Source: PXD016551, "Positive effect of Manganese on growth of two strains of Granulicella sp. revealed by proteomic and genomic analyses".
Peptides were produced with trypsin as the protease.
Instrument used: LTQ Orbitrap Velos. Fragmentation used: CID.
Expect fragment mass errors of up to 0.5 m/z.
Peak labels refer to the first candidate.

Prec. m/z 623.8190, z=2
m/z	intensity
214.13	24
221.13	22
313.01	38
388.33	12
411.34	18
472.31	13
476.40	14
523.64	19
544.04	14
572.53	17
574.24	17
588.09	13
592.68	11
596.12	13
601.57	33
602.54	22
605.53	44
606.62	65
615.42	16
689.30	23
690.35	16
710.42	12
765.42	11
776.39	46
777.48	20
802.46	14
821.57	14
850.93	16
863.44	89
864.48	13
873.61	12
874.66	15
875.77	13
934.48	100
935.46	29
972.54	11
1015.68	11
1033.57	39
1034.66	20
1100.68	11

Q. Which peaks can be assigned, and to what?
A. y4 = 388.33; y6 = 574.24; y7 = 689.30; y8 = 776.39; y9 = 863.44; y10 = 934.48; y11 = 1033.57; b2 = 214.13; b3 = 313.01; b12 = 1100.68; y8 13C = 777.48; y9 13C = 864.48; y10 13C = 935.46; y11 13C = 1034.66

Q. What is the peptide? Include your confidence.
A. VNVASSDADGLAK - 0.99

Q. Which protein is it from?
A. Polyribonucleotide nucleotidyltransferase (pnp, A0A4Q0T2U2, Granulicella sibirica), residues 595 to 607.

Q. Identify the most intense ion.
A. m/z: 934.48 | Ion: y10 | Description: the last 10 residues (ASSDADGLAK), charge 1+